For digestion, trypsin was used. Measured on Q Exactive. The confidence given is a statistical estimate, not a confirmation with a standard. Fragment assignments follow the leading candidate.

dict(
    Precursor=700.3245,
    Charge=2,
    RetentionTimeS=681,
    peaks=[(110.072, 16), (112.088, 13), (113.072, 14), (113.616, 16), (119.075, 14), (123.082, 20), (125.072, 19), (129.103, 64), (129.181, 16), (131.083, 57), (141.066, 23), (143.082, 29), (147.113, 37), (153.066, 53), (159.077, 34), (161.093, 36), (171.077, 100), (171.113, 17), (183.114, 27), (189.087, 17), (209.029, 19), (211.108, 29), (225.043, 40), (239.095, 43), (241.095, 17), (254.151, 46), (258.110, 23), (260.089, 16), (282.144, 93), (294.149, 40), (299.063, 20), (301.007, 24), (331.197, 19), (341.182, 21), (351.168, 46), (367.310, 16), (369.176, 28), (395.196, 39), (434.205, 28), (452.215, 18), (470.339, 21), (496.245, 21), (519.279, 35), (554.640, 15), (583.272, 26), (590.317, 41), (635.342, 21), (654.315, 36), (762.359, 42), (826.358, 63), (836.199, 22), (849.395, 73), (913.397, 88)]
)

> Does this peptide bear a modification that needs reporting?
Yes. Mods: oxidation on M13.

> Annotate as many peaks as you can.
mz,ion
147.113,y1+
294.149,y2+
395.196,y3+
496.245,y4+
583.272,y5+
654.315,y6+
826.358,y8+
913.397,y9+
129.103,y1-H2O+
331.197,y3-CH4SO+
519.279,y5-CH4SO+
590.317,y6-CH4SO+
762.359,y8-CH4SO+
849.395,y9-CH4SO+
211.108,b2-NH3+
282.144,b3-NH3+
369.176,b4-NH3+
260.089,SGD internal

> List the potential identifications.
QVASTSGDASTTM[Oxidation]K (99%)

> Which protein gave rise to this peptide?
Peptidoglycan-associated lipoprotein (pal, A0A0K2GHI1), residues 29 to 42.

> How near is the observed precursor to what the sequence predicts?
Calculation gives m/z 700.3221, hence an error of +3.4 ppm.